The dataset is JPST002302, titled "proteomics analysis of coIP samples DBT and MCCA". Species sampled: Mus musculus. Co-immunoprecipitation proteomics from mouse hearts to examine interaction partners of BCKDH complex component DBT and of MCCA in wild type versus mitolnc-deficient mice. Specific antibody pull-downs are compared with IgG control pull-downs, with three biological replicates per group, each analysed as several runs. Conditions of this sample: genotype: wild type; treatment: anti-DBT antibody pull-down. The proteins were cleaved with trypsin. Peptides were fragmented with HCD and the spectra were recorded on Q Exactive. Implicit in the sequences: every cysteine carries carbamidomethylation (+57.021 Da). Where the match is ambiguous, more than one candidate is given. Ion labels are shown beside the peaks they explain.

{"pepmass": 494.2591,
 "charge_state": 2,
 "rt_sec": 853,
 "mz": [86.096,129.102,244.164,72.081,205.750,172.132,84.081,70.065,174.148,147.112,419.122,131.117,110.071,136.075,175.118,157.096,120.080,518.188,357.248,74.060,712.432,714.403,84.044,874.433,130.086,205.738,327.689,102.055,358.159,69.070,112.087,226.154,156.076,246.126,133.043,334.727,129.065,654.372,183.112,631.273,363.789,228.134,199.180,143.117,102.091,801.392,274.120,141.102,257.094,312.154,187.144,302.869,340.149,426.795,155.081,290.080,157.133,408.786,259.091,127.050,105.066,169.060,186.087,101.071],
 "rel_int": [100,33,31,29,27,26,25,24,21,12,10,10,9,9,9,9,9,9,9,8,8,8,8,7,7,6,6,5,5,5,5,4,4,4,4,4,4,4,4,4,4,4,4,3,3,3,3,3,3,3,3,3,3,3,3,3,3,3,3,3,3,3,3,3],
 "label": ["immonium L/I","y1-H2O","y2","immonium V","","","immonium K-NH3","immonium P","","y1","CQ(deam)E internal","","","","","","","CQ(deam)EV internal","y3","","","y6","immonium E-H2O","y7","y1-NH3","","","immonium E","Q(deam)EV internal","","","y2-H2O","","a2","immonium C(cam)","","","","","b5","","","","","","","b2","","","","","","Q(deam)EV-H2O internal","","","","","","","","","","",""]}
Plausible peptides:
  ICQ(deam)EVLPK, highly likely
Modified residues: deamidation on Q3
Monoisotopic mass: 986.5107 Da
Mass error: -7.1 ppm
Share of listed intensity explained: 57%
Bond coverage: 5 of 7
Source protein: Protein NipSnap homolog 2 (Nipsnap2, O55126)
Location: 87-94
Order not fixed by the main ion series: Q3-V5